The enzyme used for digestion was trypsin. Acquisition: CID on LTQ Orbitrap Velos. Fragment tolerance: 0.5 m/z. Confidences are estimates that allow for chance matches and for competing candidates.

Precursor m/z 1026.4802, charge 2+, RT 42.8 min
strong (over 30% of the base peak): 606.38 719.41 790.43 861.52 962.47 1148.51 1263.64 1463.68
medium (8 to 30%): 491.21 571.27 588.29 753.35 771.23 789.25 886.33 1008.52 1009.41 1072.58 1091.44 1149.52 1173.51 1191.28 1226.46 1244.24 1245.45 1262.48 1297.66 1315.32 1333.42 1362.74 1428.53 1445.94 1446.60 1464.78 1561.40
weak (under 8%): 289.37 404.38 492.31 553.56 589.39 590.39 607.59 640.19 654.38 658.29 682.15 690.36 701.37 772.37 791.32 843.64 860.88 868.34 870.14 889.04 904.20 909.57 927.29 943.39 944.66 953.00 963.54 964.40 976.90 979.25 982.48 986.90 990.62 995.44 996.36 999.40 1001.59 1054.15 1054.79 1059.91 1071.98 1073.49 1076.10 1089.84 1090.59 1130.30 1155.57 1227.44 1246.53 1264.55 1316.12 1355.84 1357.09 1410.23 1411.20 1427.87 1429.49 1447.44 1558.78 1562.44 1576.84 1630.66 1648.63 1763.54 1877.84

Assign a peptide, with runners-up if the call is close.
ASVSMITVDGETAALDSDNR
Match confidence: 99%
Also possible: none in contention

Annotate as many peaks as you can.
404.38 [y3] | 491.21 [y4] | 606.38 [y5] | 719.41 [y6] | 790.43 [y7] | 861.52 [y8] | 962.47 [y9] | 1091.44 [y10] | 1148.51 [y11] | 1263.64 [y12] | 1362.74 [y13] | 1463.68 [y14] | 1576.84 [y15] | 690.36 [b7] | 1090.59 [b11] | 1262.48 [b13] | 1333.42 [b14] | 1648.63 [b17] | 1877.84 [b19] | 588.29 [y5-H2O] | 701.37 [y6-H2O] | 1245.45 [y12-H2O] | 1558.78 [y15-H2O] | 571.27 [b6-H2O] | 771.23 [b8-H2O] | 886.33 [b9-H2O] | 943.39 [b10-H2O] | 1072.58 [b11-H2O] | 1173.51 [b12-H2O] | 1428.53 [b15-H2O] | 1630.66 [b17-H2O] | 789.25 [b8 or y15(2+)] | 1446.60 [b15 or y14-NH3] | 492.31 [y4 isotope] | 791.32 [y7 isotope] | 963.54 [y9 isotope] | 1149.52 [y11 isotope] | 1264.55 [y12 isotope] | 1429.49 [b15-H2O isotope] | 1464.78 [y14 isotope]